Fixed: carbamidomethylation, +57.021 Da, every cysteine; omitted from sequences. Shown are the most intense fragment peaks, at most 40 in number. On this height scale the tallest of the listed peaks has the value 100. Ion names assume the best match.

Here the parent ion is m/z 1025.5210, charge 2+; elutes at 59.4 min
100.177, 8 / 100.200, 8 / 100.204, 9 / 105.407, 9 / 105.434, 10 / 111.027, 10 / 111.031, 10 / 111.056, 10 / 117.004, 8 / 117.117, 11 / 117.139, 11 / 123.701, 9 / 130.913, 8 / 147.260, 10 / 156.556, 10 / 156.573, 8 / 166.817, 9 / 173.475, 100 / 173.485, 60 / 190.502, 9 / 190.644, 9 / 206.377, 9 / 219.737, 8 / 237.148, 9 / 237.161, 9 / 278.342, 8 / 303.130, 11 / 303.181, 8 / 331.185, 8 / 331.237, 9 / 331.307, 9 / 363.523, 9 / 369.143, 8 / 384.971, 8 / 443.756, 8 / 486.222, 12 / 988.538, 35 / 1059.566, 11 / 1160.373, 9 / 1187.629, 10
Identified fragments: 988.538 y_10+ | 1059.566 y_11+ +A | 1187.629 y_12+ +Q | 486.222 b_5+ | 369.143 b_4-H2O+
Top hit: EADAVIYTQAGPEISVASTK
Estimated confidence: weak
Neutral mass: 2049.027 Da

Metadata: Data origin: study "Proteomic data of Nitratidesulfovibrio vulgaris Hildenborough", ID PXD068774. The analysed material came from Nitratidesulfovibrio vulgaris str. Hildenborough. The sample: strain: Hildenborough DSM 644; material: whole cell pellet; treatment: no sulfamethoxazole; dose: 0 µM; medium: hydrogen, acetate, sulfate; time: day 31, late stationary phase; extract: tryptic digest of crude extract. The enzyme used for digestion was trypsin. Tandem mass spectra were obtained on Orbitrap Fusion by means of HCD fragmentation.